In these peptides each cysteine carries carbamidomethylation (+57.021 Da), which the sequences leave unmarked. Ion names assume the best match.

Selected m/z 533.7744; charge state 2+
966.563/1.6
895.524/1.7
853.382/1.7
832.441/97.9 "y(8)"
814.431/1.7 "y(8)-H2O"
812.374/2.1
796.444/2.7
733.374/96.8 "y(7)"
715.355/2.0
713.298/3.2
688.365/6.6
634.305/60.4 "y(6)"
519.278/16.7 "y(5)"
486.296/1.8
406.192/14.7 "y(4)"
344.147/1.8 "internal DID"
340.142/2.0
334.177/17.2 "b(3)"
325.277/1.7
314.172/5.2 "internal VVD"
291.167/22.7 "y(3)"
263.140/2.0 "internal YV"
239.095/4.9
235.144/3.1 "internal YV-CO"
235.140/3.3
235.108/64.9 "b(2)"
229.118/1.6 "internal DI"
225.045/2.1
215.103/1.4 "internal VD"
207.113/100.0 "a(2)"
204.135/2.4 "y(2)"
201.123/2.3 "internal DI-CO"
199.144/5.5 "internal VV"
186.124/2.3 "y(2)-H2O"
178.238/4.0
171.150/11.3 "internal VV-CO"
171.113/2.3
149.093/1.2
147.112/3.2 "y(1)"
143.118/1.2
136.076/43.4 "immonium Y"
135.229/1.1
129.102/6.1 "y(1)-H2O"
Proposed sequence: AYVVDIDSGK - 99%
Modified residues: none
Elemental formula: C47H75N11O17
Explained intensity: 93%
Organism: Trichoplusia ni
Precursor neutral mass: 1065.534 Da
Stretches of unproven order: A1-Y2

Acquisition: Organisms in this study: Spodoptera frugiperda and Trichoplusia ni. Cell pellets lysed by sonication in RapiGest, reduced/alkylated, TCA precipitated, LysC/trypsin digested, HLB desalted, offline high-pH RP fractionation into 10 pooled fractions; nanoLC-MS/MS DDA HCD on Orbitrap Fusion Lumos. Digest: trypsin. Processing: isotope clusters collapsed and converted to charge 1; other peaks left as measured.